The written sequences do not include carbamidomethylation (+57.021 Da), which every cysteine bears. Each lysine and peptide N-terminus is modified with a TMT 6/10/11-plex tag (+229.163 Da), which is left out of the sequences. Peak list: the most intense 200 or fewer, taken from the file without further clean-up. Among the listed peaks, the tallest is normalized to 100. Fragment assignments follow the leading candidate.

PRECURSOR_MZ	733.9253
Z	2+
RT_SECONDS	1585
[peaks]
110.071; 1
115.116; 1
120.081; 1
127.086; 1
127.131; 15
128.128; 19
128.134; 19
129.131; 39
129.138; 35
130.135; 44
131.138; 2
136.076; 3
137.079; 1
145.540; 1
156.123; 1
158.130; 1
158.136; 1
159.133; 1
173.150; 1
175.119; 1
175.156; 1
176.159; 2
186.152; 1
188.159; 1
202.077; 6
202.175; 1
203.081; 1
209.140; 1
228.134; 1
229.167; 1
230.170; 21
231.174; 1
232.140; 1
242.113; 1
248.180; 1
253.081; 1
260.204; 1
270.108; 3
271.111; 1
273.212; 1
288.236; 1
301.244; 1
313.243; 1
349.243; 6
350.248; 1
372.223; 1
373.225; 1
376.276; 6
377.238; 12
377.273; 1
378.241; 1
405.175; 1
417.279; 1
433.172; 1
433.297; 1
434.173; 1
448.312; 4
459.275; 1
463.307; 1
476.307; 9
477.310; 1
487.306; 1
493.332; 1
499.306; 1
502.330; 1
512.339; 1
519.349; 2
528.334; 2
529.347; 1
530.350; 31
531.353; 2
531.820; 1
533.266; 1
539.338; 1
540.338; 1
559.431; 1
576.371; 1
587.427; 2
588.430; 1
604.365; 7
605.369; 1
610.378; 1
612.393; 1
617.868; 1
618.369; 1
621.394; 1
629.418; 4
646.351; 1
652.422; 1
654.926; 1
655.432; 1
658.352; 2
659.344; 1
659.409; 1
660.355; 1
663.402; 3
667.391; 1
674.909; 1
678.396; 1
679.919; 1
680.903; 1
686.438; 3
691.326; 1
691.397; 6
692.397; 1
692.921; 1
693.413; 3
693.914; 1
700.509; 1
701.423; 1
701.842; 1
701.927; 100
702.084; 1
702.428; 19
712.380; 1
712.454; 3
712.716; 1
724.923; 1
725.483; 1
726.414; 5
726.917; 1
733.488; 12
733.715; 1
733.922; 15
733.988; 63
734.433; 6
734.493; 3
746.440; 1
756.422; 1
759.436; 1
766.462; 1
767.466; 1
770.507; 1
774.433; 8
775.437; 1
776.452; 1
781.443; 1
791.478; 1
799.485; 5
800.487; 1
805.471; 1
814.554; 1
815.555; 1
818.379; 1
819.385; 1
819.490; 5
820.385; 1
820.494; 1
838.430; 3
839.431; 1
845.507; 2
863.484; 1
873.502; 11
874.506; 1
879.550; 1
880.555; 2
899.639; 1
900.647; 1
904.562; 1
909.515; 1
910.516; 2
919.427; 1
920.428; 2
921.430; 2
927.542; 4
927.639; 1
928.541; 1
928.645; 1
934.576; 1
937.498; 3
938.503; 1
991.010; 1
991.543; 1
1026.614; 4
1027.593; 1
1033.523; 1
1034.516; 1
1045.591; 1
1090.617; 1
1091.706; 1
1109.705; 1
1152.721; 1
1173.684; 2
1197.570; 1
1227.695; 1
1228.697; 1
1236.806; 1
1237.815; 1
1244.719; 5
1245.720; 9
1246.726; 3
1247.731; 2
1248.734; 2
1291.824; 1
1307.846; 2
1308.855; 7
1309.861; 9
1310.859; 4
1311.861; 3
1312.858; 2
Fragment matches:
ion	m/z
precursor-CH4SO 2+	701.927
reporter ion	130.135
reporter ion	129.131
reporter ion	129.138
y_3	530.350
intact tag	230.170
reporter ion	128.128
precursor-CH4SO 2+ iso1	702.428
reporter ion	128.134
precursor 2+	733.922
reporter ion	127.131
b_1	377.238
b_6-CH4SO	873.502
b_2	476.307
b_5-CH4SO	774.433
b_3	604.365
y_1	376.276
a_1	349.243
b_4	691.397
y_6-CH4SO	799.485
y_4	629.418
a_2	448.312
y_7-CH4SO	927.542
y_8-CH4SO	1026.614
b_6	937.498
b_5	838.430
a_4	663.402
y_5-CH4SO	712.454
y_3 iso1	531.353
reporter ion	131.138
y_6	863.484
a_3	576.371
b_6-CH4SO iso1	874.506
y_7	991.543
y_2	433.297
intact tag iso1	231.174
y_8	1090.617
y_4-NH3	612.393
b_5-CH4SO iso1	775.437
precursor-H2O 2+	724.923
y_7-CH4SO iso1	928.541
y_5	776.452
b_3 iso1	605.369
b_4 iso1	692.397
b_2 iso1	477.310
b_1 iso1	378.241
y_6-CH4SO iso1	800.487
imm F	120.081
y_3-H2O	512.339
b_6 iso1	938.503
a_1 iso1	350.248
b_5 iso1	839.431
Candidate: FVQSM[Oxidation]VPGK
Reliability: confident
Elemental formula: C61[13C]8H113N13[15N]2O17S; Calculated mass: 1465.8369 Da; Neutral mass: 1465.836 Da

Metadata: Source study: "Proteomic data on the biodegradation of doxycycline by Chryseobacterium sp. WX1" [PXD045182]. The sample was taken from Chryseobacterium sp. P567. Recorded for this sample: strain: WX1; material: cells; time: 24 h; medium: doxycycline degradation medium. The proteins had been digested by trypsin. Instrument and fragmentation method: Orbitrap Exploris 480, HCD.